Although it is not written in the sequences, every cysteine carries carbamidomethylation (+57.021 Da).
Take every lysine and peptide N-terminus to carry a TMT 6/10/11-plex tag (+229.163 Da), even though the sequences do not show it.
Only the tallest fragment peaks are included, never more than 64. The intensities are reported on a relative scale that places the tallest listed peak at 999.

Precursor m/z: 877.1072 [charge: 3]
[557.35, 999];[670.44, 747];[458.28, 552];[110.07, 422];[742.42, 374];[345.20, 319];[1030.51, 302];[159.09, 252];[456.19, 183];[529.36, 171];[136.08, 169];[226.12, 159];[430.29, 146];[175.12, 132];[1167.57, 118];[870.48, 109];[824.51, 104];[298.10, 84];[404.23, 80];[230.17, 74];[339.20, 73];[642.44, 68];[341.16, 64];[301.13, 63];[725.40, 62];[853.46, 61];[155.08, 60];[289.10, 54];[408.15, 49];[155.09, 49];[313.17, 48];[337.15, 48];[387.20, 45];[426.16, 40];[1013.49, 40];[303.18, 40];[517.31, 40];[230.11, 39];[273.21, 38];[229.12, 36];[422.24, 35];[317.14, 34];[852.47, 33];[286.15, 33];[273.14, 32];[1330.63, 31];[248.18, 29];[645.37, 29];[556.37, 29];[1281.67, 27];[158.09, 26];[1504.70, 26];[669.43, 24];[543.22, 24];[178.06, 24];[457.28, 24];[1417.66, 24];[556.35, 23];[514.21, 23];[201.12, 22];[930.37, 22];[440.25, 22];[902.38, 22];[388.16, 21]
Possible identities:
  DLVIPGWN(deam)SSYHCQPQITQR	confident, 99%
Theoretical neutral mass: 2628.2958 Da | Precursor error: +1.5 ppm | Explained intensity: 92% | Bonds covered: 17 of 19 | Protein: Scavenger receptor cysteine-rich domain-containing protein DMBT1 (Dmbt1, Q60997) | Taxon: Mus musculus | Neutral mass: 2628.300 Da
Fragment ions:
* 110.07 = immonium H
* 136.08 = immonium Y
* 155.08 = internal PG
* 158.09 = y1-17
* 159.09 = immonium W
* 175.12 = y1
* 226.12 = internal QP
* 230.11 = internal TQ
* 230.17 = whole tag
* 273.14 = internal YH-28
* 286.15 = y2-17
* 289.10 = internal CQ
* 298.10 = internal HC
* 301.13 = internal YH
* 303.18 = y2
* 339.20 = internal PQI
* 341.16 = internal PGW
* 345.20 = b1
* 387.20 = y3-17
* 388.16 = internal SYH
* 404.23 = y3
* 426.16 = internal HCQ
* 430.29 = a2
* 440.25 = internal PQIT
* 456.19 = internal PGWN(deam)
* 458.28 = b2
* 514.21 = internal CQPQ
* 517.31 = y4
* 529.36 = a3
* 543.22 = internal PGWN(deam)S
* 557.35 = b3
* 642.44 = a4
* 645.37 = y5
* 670.44 = b4
* 725.40 = y6-17
* 742.42 = y6
* 824.51 = b6
* 852.47 = y7-18
* 853.46 = y7-17
* 870.48 = y7
* 1013.49 = y8-17
* 1030.51 = y8
* 1167.57 = y9
* 1281.67 = b10-18
* 1330.63 = y10
* 1417.66 = y11
* 1504.70 = y12

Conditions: The sample was taken from Mus musculus. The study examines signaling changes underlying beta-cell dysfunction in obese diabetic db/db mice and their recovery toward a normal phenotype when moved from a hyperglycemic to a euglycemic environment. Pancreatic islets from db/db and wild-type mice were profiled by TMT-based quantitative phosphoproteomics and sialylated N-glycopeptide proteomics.